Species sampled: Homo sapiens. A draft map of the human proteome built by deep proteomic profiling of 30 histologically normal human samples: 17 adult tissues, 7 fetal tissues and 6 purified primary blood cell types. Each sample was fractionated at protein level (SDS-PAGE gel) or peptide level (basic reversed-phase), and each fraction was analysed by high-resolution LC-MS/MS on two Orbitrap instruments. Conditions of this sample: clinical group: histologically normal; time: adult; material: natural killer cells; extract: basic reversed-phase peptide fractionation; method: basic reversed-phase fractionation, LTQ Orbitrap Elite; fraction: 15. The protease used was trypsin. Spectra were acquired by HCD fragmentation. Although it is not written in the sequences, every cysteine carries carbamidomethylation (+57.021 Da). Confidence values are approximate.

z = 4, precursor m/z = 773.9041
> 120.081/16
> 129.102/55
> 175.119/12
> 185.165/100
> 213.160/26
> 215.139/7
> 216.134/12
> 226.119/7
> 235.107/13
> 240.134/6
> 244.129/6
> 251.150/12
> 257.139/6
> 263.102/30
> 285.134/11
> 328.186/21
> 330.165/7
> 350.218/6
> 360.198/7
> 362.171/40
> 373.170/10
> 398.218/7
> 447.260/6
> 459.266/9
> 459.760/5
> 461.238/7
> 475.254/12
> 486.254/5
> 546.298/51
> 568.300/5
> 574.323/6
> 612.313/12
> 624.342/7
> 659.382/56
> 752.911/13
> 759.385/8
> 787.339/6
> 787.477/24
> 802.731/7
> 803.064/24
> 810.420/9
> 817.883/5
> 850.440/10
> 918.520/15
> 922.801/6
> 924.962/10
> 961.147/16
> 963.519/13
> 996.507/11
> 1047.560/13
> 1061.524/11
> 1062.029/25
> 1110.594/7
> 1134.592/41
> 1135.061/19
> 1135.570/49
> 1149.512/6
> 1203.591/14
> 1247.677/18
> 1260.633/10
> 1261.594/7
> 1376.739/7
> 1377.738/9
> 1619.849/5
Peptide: LVDFVIHFMEEIDKEISEMKLSVNAR, 99%
Chemical formula: C138H222N34O42S2
Theoretical neutral mass: 3091.5722 Da
Precursor mass error: +4.9 ppm
Backbone bonds with an ion: 19 of 25
Organism: Homo sapiens
Neutral mass: 3091.587 Da
Residues the ladder does not order: L1-V2, M9-I12, K14-E15, N24-A25
Fragment matches:
mz,ion
120.08,imm. F
175.12,y1
185.17,a2
213.16,b2
216.13,internal DK-28
235.11,internal DF-28
244.13,internal DK
251.15,internal IH
257.14,internal HF-28
263.10,internal DF
285.13,internal HF
328.19,b3
330.17,internal EIS
350.22,internal VIH
360.20,y3
362.17,internal VDF
373.17,internal DKE
398.22,internal IHF
447.26,a4
459.27,y4
459.76,y8^2+
461.24,internal VDFV
475.25,b4
486.25,internal EIDK
546.30,y5
574.32,b5
624.34,y11^2+
659.38,y6
752.91,y13^2+
787.48,y7
802.73,y20^3+
810.42,y14^2+
918.52,y8
1047.56,y9
1061.52,y18^2+
1062.03,y18^2+ M+1
1134.59,y10
1135.06,y19^2+
1135.57,y19^2+ M+1
1203.59,y20^2+
1247.68,y11
1619.85,y14